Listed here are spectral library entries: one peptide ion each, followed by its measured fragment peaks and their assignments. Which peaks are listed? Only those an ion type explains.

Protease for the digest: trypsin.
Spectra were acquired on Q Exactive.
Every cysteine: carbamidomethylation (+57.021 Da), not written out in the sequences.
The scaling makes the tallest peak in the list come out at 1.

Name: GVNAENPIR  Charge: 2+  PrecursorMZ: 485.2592
[157.097, 0.30] <b2>
[158.093, 0.27] <y1-NH3>
[175.119, 0.28] <y1>
[183.149, 0.15] <int. PI-CO>
[186.088, 0.22] <int. NA>
[211.144, 0.07] <int. PI>
[244.094, 0.06] <int. EN>
[271.140, 0.23] <b3>
[315.130, 0.03] <int. NAE>
[385.256, 0.22] <y3>
[429.173, 0.07] <int. NAEN>
[628.342, 0.65] <y5>
[699.380, 0.49] <y6>
[796.397, 0.26] <y7-NH3>
[813.422, 1.00] <y7>
Confidence in the match: 95%

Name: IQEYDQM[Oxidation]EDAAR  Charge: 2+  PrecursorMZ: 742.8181
[175.119, 0.16] <y1>
[225.125, 0.17] <b2-NH3>
[230.114, 0.11] <int. QE-CO>
[242.150, 1.00] <b2>
[258.109, 0.16] <int. QE>
[317.193, 0.59] <y3>
[371.196, 0.21] <b3>
[432.221, 0.22] <y4>
[561.264, 0.45] <y5>
[836.360, 0.23] <y7>
[951.386, 0.56] <y8>
[1050.457, 0.45] <y9-CH4SO>
[1114.454, 0.21] <y9>
[1243.488, 0.79] <y10>
Confidence in the match: 99%

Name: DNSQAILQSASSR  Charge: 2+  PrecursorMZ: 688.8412
[175.119, 0.11] <y1>
[216.099, 0.09] <int. SQ>
[230.077, 0.39] <b2>
[287.136, 0.14] <int. SQA>
[299.099, 0.09] <b3-H2O>
[516.205, 0.16] <b5>
[618.288, 0.13] <y6-NH3>
[635.310, 0.33] <y6>
[748.395, 1.00] <y7>
[932.516, 0.81] <y9>
[1060.567, 0.16] <y10>
Confidence in the match: 99%